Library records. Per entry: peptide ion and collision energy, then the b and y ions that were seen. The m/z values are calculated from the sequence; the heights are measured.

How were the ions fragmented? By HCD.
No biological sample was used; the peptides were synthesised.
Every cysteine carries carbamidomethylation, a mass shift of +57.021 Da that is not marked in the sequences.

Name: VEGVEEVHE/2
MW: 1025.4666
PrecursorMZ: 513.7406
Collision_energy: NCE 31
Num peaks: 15
148.060 24 y(1)
229.118 57 b(2)
285.119 46 y(2)
286.140 19 b(3)
371.174 2 y(6)++
384.188 15 y(3)
385.208 4 b(4)
464.206 2 y(8)++
513.230 11 y(4)
642.273 29 y(5)
643.293 9 b(6)
741.341 7 y(6)
798.363 100 y(7)
879.421 3 b(8)
927.405 26 y(8)

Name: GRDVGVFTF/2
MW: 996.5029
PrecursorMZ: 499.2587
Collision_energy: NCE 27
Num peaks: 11
166.086 60 y(1)
267.134 58 y(2)
292.661 1 b(6)++
366.195 3 b(7)++
414.202 6 y(3)
416.719 19 b(8)++
428.225 3 b(4)
485.247 6 b(5)
584.315 72 b(6)
731.383 100 b(7)
832.431 45 b(8)

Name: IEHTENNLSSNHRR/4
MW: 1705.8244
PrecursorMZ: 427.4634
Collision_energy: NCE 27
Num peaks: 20
175.119 4 y(1)
243.134 1 b(2)
290.495 1 y(7)+++
305.645 2 b(5)++
335.181 10 y(5)++
362.667 3 b(6)++
378.697 100 y(6)++
380.193 4 b(3)
419.688 4 b(7)++
435.239 29 y(7)++
481.241 2 b(4)
488.907 3 y(12)+++
492.260 12 y(8)++
531.921 4 y(13)+++
549.282 7 y(9)++
610.283 3 b(5)
613.803 2 y(10)++
664.327 6 y(11)++
724.326 7 b(6)
838.369 14 b(7)

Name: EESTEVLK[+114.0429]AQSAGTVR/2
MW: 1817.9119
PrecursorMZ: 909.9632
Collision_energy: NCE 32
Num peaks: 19
175.119 9 y(1)
259.092 11 b(2)
274.187 4 y(2)
346.124 4 b(3)
432.257 13 y(4)
447.172 7 b(4)
503.294 12 y(5)
572.825 6 y(10)++
576.215 12 b(5)
590.326 31 y(6)
675.283 11 b(6)
718.384 44 y(7)
789.421 100 y(8)
1031.559 87 y(9)
1144.643 96 y(10)
1243.712 38 y(11)
1372.754 16 y(12)
1473.802 5 y(13)
1560.834 4 y(14)

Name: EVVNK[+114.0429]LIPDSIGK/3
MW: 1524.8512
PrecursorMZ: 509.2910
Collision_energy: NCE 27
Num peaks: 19
147.113 2 y(1)
204.134 3 y(2)
229.118 5 b(2)
308.669 25 y(6)++
317.218 2 y(3)
328.187 1 b(3)
365.211 1 y(7)++
399.229 2 b(6)++
404.250 7 y(4)
442.230 1 b(4)
519.277 5 y(5)
599.843 1 y(10)++
616.330 100 y(6)
649.377 2 y(11)++
684.367 2 b(5)
729.414 8 y(7)
797.452 13 b(6)
842.498 2 y(8)
910.536 2 b(7)

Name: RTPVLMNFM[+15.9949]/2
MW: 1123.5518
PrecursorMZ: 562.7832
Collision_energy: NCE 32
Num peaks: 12
166.053 100 y(1)
258.156 11 b(2)
313.122 67 y(2)
427.165 12 y(3)
454.277 41 b(4)
480.260 7 b(8)++
558.205 4 y(4)
567.361 72 b(5)
698.402 59 b(6)
812.445 93 b(7)
867.410 2 y(7)
959.513 29 b(8)

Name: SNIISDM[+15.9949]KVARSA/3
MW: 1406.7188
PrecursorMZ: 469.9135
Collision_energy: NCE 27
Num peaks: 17
177.087 1 y(2)
202.082 59 b(2)
315.166 13 b(3)
333.188 2 y(3)
389.716 21 y(7)++
404.225 13 y(4)
447.229 11 y(8)++
490.745 100 y(9)++
503.294 10 y(5)
515.282 20 b(5)
538.276 4 b(10)++
547.287 87 y(10)++
603.829 45 y(11)++
631.389 4 y(6)
660.851 4 y(12)++
778.424 2 y(7)
980.483 5 y(9)

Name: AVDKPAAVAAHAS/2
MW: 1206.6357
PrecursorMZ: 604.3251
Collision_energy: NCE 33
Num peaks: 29
171.113 21 b(2)
177.087 3 y(2)
286.140 17 b(3)
314.146 46 y(3)
376.719 3 b(8)++
385.183 16 y(4)
397.711 13 y(9)++
412.237 7 b(9)++
414.235 6 b(4)
447.756 2 b(10)++
456.220 18 y(5)
461.759 17 y(10)++
511.287 4 b(5)
516.285 42 b(11)++
519.272 11 y(11)++
551.804 22 b(12)++
555.289 8 y(6)
568.807 2 y(12)++
582.325 5 b(6)
626.326 9 y(7)
653.362 8 b(7)
697.363 9 y(8)
752.430 9 b(8)
794.416 100 y(9)
823.467 10 b(9)
894.504 46 b(10)
922.510 4 y(10)
1031.563 1 b(11)
1037.537 10 y(11)

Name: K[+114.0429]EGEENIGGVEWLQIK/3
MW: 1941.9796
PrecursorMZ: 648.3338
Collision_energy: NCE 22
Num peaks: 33
147.113 12 y(1)
260.197 15 y(2)
344.213 2 y(5)++
372.188 4 b(2)
388.255 18 y(3)
401.172 13 b(6)++
408.734 8 y(6)++
429.209 1 b(3)
457.714 15 b(7)++
458.269 5 y(7)++
486.225 16 b(8)++
501.340 20 y(4)
514.736 15 b(9)++
515.290 14 y(9)++
564.270 16 b(10)++
571.832 6 y(10)++
628.791 14 b(11)++
687.294 8 b(5)
687.419 45 y(5)
721.831 7 b(12)++
778.373 10 b(13)++
801.337 88 b(6)
816.461 80 y(6)
842.402 6 b(14)++
898.944 5 b(15)++
914.421 30 b(7)
915.530 5 y(7)
971.443 13 b(8)
972.551 37 y(8)
1028.464 28 b(9)
1029.573 100 y(9)
1127.533 8 b(10)
1256.575 5 b(11)

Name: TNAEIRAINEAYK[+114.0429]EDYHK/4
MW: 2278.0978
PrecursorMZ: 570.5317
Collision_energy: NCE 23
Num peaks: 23
147.113 3 y(1)
216.098 18 b(2)
287.135 4 b(3)
378.704 1 b(7)++
416.178 2 b(4)
447.235 2 y(3)
548.757 4 y(7)++
556.788 4 b(10)++
562.262 9 y(4)
584.275 10 y(8)++
592.307 1 b(11)++
621.983 29 y(14)+++
648.796 2 y(9)++
664.997 22 y(15)+++
665.985 2 b(16)+++
688.676 100 y(16)+++
691.305 2 y(5)
705.818 13 y(10)++
726.691 34 y(17)+++
762.360 2 y(11)++
797.878 2 y(12)++
933.442 2 y(6)
1096.506 2 y(7)

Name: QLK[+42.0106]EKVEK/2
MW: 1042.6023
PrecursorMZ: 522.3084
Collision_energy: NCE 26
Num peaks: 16
147.113 84 y(1)
242.150 32 b(2)
276.155 41 y(2)
375.224 22 y(3)
401.737 25 y(6)++
412.255 13 b(3)
449.256 22 b(7)++
458.279 29 y(7)++
503.319 42 y(4)
541.298 5 b(4)
632.361 61 y(5)
669.393 3 b(5)
768.461 14 b(6)
802.467 100 y(6)
897.504 35 b(7)
915.551 20 y(7)

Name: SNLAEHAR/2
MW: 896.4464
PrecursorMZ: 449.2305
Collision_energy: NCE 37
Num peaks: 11
175.119 41 y(1)
202.082 98 b(2)
246.156 21 y(2)
256.632 2 y(4)++
292.151 8 y(5)++
315.166 13 b(3)
348.693 5 y(6)++
383.215 52 y(3)
512.258 53 y(4)
583.295 100 y(5)
696.379 44 y(6)